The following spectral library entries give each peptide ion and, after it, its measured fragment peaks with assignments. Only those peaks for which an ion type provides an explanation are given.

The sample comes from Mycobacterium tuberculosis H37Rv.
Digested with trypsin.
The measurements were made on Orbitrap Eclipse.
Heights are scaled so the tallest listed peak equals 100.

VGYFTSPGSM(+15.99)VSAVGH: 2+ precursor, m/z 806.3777
1145.528 / 38 (y12), 1081.531 / 15 (y12-CH4SO), 1044.482 / 35 (y11), 980.480 / 14 (y11-CH4SO), 957.448 / 100 (y10)
939.429 / 9 (y10-H2O), 893.445 / 55 (y10-CH4SO), 716.346 / 7 (y7), 637.298 / 6 (b6-H2O), 569.309 / 6 (y6)
550.271 / 7 (b5-H2O), 488.217 / 11 (int(PGSM(+15.99)V)), 479.227 / 32 (y10 2+), 470.236 / 11 (y5), 383.203 / 10 (y4)
368.159 / 6 (int(GYF)), 320.162 / 33 (b3), 312.164 / 7 (y3), 213.099 / 11 (y2), 156.077 / 18 (y1)
136.076 / 65 (immonium Y), 129.102 / 5 (a2), 120.081 / 16 (immonium F), 110.071 / 4 (immonium H)
Assignment confidence: 98%

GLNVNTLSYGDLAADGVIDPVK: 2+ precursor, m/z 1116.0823
1519.782 / 49 (y15), 1432.746 / 43 (y14), 1269.679 / 80 (y13), 1212.637 / 18 (y12), 1097.620 / 58 (y11)
984.539 / 50 (y10), 913.501 / 42 (y9), 842.478 / 28 (y8), 727.439 / 81 (y7), 712.404 / 14 (b7)
599.318 / 12 (b6), 582.299 / 14 (b6-NH3), 581.313 / 18 (b6-H2O), 571.351 / 35 (y5), 498.266 / 14 (b5)
480.256 / 13 (b5-H2O), 458.263 / 41 (y4), 384.227 / 20 (b4), 356.230 / 23 (a4), 343.236 / 100 (y3)
343.161 / 30 (int(ADGV)), 327.206 / 11 (int(LNV)), 312.159 / 12 (int(DPV)), 285.157 / 70 (b3), 171.113 / 19 (b2)
143.118 / 18 (a2)
Assignment confidence: 99%

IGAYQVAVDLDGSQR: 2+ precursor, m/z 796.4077
1188.597 / 20 (y11 isotope), 1187.599 / 20 (y11), 1170.571 / 17 (y11-NH3), 1059.531 / 100 (y10), 1042.529 / 9 (y10-NH3)
960.474 / 95 (y9), 889.438 / 44 (y8), 790.370 / 39 (y7), 675.345 / 36 (y6), 585.783 / 7 (y11-NH3 2+)
585.293 / 9 (y11-H2O 2+), 533.273 / 11 (b5), 447.232 / 43 (y4), 420.189 / 10 (int(GAYQ)), 405.215 / 8 (b4)
391.201 / 11 (int(YQV)), 377.218 / 16 (a4), 299.169 / 15 (int(QVA)), 292.129 / 26 (int(GAY)), 242.150 / 21 (b3)
175.119 / 28 (y1), 171.112 / 20 (b2), 136.075 / 32 (immonium Y)
Assignment confidence: 99%

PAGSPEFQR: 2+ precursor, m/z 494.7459
891.439 / 37 (y8), 873.419 / 28 (y8-H2O), 820.398 / 44 (y7), 450.248 / 35 (y3), 303.178 / 16 (y2)
226.120 / 48 (b3), 175.119 / 100 (y1), 169.098 / 15 (b2), 158.092 / 19 (y1-NH3), 157.109 / 12 (y1-H2O)
141.103 / 32 (a2), 120.081 / 60 (immonium F)
Assignment confidence: 99%